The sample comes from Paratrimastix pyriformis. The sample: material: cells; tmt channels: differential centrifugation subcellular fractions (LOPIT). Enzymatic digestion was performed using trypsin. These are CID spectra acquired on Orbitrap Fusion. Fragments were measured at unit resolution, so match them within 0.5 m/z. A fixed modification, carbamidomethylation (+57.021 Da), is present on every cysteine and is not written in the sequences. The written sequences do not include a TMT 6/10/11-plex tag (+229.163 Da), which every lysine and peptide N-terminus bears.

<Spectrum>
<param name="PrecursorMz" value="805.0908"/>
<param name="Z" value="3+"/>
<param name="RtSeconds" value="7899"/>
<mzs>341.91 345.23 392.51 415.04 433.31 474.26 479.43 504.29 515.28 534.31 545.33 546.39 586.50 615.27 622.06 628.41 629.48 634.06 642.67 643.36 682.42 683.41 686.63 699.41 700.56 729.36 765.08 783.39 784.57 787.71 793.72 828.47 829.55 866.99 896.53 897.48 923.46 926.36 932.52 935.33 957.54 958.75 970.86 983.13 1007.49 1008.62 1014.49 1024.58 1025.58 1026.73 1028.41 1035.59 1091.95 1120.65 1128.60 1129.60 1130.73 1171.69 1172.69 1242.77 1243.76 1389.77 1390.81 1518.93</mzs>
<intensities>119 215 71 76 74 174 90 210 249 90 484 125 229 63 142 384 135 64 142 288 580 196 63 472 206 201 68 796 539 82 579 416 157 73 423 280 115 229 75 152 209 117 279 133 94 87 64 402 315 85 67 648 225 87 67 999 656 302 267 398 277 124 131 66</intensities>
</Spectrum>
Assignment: EGVLAEEGDLFQLTHAELGR
Confidence in the match: very strong
Alternative assignments: none in contention
PTMs: only the fixed ones | Molecular formula: C103[13C]4H170N27[15N]O35 | Theoretical neutral mass: 2412.2488 Da | Precursor error: +0.7 ppm | Explained intensity: 76% | Cleavages seen: 17 of 19 | Neutral mass: 2412.251 Da | Stretches of unproven order: G2-V3, G19-R20
Explained peaks: 341.91 [y6++], 345.23 [y3], 392.51 [y7++], 474.26 [y4], 479.43 [b7++], 515.28 [b3], 545.33 [y5], 546.39 [y5 isotope], 586.50 [y10++], 622.06 [b10++], 628.41 [b4], 629.48 [b4 isotope], 682.42 [y6], 683.41 [y6 isotope], 686.63 [b11-H2O++], 699.41 [b5], 729.36 [y13++], 783.39 [y7], 793.72 [y14++], 828.47 [b6], 829.55 [b6 isotope], 896.53 [y8], 897.48 [y8 isotope], 935.33 [b15++], 957.54 [b7], 970.86 [b16++], 1007.49 [y9-NH3], 1014.49 [b8], 1024.58 [y9], 1025.58 [y9 isotope], 1028.41 [y19++], 1091.95 [b18++], 1129.60 [b9], 1130.73 [b9 isotope], 1171.69 [y10], 1172.69 [y10 isotope], 1242.77 [b10], 1243.76 [b10 isotope], 1389.77 [b11], 1390.81 [b11 isotope]